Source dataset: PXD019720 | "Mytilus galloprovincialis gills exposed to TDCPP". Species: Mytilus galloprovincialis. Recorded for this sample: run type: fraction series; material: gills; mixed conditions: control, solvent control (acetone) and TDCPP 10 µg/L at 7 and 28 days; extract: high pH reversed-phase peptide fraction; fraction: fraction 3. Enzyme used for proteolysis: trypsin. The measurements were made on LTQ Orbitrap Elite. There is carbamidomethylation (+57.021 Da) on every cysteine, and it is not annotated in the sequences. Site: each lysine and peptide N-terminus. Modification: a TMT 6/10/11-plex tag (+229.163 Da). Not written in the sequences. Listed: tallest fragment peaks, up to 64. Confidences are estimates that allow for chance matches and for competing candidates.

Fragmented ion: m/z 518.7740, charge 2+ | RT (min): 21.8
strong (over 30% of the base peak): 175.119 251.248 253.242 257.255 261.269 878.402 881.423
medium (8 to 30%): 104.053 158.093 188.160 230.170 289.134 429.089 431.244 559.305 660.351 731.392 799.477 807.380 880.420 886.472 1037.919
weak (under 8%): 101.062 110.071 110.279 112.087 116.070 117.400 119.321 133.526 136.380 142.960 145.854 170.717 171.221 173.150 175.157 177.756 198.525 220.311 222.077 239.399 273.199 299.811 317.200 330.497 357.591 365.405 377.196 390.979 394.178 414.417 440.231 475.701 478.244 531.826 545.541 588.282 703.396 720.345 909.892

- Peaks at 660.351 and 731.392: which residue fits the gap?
  The spacing of 71.041 matches alanine (A), whose residue mass is 71.037.

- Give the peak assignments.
  y1+ +R 175.119, y3+ +AM 377.196, y4+ +T 478.244, y6+ +NQ 720.345, b1+ +S 317.200, b2+ +N 431.244, b3+ +Q 559.305, b4+ +T 660.351, b5+ +A 731.392, y1-NH3+ 158.093, y2-NH3+ 289.134, a5+ 703.396, Imm-M 104.053, Imm-R-NH3 112.087, cleaved tag 230.170

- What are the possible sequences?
  SNQTAMR (99%)

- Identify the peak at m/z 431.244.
  m/z 431.244 is labelled b2+, which refers to the first 2 residues (SN), charge 1+.

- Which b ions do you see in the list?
  b1, b2, b3, b4 and b5.